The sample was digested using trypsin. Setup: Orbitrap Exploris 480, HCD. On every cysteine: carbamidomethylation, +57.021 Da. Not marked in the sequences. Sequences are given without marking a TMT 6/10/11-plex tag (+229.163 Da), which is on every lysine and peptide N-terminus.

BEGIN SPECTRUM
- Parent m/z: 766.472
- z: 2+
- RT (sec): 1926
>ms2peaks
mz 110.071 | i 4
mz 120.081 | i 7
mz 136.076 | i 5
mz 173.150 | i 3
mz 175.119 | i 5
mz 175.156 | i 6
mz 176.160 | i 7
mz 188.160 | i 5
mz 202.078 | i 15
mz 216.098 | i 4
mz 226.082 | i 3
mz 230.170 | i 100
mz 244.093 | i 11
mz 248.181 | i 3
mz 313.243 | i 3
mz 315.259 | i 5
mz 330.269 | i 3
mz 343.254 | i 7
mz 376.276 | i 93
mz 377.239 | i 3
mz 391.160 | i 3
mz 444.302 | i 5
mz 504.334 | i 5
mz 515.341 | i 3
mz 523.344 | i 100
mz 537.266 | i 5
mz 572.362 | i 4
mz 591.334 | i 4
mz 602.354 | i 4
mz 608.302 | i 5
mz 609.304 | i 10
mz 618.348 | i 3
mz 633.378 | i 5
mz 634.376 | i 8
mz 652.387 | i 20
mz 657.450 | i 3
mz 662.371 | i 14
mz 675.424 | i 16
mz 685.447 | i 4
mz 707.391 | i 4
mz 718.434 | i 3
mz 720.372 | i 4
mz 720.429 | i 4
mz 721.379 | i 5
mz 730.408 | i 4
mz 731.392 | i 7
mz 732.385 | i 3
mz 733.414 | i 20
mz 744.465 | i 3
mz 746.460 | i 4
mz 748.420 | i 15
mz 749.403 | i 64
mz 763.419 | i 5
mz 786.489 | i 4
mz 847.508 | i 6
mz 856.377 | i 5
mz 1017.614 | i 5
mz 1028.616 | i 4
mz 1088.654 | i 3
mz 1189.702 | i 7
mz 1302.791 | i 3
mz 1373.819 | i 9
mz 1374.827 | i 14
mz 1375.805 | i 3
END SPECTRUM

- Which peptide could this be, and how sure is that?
  LTAGITIEQK
Reliability: highly likely

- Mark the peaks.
  230.170 → cleaved tag
315.259 → a(1)
343.254 → b(1)
376.276 → y(1)
444.302 → b(2)
504.334 → y(2)
515.341 → b(3)
572.362 → b(4)
633.378 → y(3)
657.450 → a(5)
685.447 → b(5)
746.460 → y(4)
786.489 → b(6)
847.508 → y(5)
1017.614 → y(7)
1028.616 → b(8)
1088.654 → y(8)
1189.702 → y(9)

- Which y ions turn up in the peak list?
  y1, y2, y3, y4, y5, y7, y8 and y9.